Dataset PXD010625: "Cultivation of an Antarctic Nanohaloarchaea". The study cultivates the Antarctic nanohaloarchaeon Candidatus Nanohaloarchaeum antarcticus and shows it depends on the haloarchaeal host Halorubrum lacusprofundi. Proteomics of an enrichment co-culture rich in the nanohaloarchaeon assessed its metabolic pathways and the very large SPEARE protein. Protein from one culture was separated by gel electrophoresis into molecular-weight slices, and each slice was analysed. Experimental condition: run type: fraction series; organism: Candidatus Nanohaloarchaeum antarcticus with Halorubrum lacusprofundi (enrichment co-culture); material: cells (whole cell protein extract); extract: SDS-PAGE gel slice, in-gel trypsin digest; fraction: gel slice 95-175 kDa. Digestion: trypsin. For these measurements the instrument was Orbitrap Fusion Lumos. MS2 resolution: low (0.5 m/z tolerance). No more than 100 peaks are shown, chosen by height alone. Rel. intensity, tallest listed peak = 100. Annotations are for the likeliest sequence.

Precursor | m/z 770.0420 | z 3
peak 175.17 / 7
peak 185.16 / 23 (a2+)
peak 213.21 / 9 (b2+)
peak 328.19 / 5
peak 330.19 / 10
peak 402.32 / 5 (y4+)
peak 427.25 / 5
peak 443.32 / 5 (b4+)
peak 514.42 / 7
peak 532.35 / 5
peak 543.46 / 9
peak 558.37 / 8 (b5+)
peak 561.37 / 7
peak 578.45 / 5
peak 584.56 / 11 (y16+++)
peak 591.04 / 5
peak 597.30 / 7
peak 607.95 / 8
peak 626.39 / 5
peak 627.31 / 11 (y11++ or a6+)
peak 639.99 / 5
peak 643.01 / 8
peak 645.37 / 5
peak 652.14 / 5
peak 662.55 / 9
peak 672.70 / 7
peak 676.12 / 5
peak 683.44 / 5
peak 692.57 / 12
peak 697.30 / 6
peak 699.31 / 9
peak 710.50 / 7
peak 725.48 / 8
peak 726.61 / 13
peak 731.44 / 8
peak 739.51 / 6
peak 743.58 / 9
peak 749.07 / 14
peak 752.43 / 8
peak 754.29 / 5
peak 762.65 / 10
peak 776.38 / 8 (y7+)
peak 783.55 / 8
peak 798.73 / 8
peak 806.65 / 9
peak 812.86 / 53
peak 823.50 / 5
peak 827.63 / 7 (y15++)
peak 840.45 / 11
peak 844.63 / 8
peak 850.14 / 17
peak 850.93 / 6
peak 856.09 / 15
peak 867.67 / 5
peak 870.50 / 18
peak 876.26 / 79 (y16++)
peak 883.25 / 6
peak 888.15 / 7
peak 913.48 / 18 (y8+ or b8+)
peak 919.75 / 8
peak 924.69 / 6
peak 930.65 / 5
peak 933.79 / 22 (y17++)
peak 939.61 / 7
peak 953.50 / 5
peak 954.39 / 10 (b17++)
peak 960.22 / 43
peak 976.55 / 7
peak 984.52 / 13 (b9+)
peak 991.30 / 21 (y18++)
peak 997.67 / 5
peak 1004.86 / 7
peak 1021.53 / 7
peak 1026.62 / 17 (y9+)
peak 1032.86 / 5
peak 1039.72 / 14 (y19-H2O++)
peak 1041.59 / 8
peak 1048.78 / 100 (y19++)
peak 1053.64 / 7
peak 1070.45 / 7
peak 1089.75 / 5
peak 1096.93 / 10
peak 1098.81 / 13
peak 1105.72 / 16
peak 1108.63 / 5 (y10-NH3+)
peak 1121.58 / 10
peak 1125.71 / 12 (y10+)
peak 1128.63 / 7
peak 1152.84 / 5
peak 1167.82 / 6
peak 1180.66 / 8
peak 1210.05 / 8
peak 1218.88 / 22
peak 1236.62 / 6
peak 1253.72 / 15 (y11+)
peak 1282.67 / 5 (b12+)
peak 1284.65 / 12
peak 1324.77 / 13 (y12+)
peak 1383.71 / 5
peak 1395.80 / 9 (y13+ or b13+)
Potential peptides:
1. LVDDDPEEAAQVIHDC(cam)VAIAK (confidence 0.99)
Molecular formula: C98H158N26O36S; Mass error: -0.5 ppm; Backbone bonds with an ion: 11 of 20; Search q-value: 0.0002; Measured neutral mass: 2307.104 Da